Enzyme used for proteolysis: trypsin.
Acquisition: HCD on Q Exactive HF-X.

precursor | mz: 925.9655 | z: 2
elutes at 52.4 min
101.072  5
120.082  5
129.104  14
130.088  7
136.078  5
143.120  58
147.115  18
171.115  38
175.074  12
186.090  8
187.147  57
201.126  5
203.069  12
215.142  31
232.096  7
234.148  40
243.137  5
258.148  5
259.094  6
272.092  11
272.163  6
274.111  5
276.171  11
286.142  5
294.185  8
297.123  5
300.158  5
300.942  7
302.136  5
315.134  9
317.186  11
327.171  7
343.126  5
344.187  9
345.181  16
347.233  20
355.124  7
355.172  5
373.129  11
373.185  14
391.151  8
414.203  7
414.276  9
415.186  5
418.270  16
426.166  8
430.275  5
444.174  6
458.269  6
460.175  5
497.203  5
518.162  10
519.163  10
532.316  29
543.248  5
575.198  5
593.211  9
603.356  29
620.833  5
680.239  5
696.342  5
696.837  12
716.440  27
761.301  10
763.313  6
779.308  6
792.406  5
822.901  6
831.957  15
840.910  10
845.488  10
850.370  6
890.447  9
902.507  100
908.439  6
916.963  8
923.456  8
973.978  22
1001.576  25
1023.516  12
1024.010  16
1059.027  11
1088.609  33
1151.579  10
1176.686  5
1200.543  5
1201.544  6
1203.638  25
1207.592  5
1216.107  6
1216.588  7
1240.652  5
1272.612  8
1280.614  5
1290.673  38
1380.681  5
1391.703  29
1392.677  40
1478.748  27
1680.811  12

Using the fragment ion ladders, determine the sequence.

Converting the precursor at m/z 925.9655 (2+) to neutral mass gives 1849.916 Da.

The y ladder begins at 19.018 (water plus a proton) and is read from the C-terminus:
y1 147.115: +128.097 = K
y2 234.148: +87.033 = S
y3 347.233: +113.085 = L/I
y4 418.270: +71.037 = A
y5 532.316: +114.046 = N
y6 603.356: +71.040 = A
y7 716.440: +113.084 = L/I
y8 845.488: +129.048 = E
y9 902.507: +57.019 = G
y10 1001.576: +99.069 = V
y11 1088.609: +87.033 = S
y12 1203.638: +115.029 = D
y13 1290.673: +87.035 = S
y15 1478.748: +188.075 = a mass that would fit G + M, or S + T
y17 1680.811: +202.063 = a mass that would fit A + M, or D + S
Delta (MH+ - last y): 170.11 = a mass that would fit A + V, or G + L/I

b series, N-terminal residue first, counted from a proton (1.007):
b2 171.115: +170.108 = a mass that would fit A + V, or G + L/I
b3 286.142: +115.027 = possibly D
b 763.313: +477.171 = a gap of unknown composition

Across the two ladders, b 286.142 to the complement of y 1478.748: 87.04 = S

Reading, N- to C-terminus: {170.108}{115.027}S{188.075}SDSVGELANALSK (unresolved stretches are given as masses). Mass does not tell L from I, so L stands for either.

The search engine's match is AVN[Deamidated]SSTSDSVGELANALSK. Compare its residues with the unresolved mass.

The gap of 170.108 is AV, calculated 170.106.
The gap of 115.027 is N[Deamidated], calculated 115.027.
The gap of 188.075 is ST, calculated 188.080.
The whole peptide comes to 1849.891 Da, against 1849.916 measured.

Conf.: 99%
Peaks accounted for: y1-H2O at 129.104, y1-NH3 at 130.088, a2 at 143.120, y1 at 147.115, b2 at 171.115, internal-SS at 175.074, internal-AN at 186.090, internal-LS at 201.126, internal-N[Deamidated]S at 203.069, internal-EL-CO at 215.142, y2 at 234.148, internal-EL at 243.137, a3 at 258.148, internal-ALS at 272.163, b3 at 286.142, internal-GEL at 300.158, internal-VN[Deamidated]S at 302.136, y3 at 347.233, internal-N[Deamidated]SST at 391.151, y4 at 418.270, y5 at 532.316, b6-H2O at 543.248, y6 at 603.356, y7 at 716.440, b8 at 763.313, y17++ at 840.910, y8 at 845.488, y18++ at 890.447, y9 at 902.507, precursor-H2O++ at 916.963, y10 at 1001.576, y11 at 1088.609, y12 at 1203.638, y13 at 1290.673, y15 at 1478.748, y17 at 1680.811